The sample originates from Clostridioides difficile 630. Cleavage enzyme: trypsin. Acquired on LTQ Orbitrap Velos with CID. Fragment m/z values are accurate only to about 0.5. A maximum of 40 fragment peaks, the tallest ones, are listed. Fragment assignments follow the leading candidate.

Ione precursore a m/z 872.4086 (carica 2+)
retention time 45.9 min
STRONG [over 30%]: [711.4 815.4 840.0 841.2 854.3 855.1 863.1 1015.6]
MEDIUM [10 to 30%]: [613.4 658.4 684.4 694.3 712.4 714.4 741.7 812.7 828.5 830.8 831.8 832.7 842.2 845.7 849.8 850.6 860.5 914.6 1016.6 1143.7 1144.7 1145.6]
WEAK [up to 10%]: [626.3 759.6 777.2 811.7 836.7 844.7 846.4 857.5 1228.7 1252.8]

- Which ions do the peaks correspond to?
  714.4 = y7, 815.4 = y8, 914.6 = y9, 1015.6 = y10, 1228.7 = y12, 711.4 = b7-H2O, 863.1 = prec-H2O^2, 1016.6 = y10 13C

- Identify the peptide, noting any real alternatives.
  ENGTNNVTVTDAISHAT (99%)

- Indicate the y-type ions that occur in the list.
  y7, y8, y9, y10 and y12.

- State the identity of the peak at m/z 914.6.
  The ion y9 accounts for m/z 914.6: the last 9 residues (VTDAISHAT), charge 1+.

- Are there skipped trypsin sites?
  No missed sites.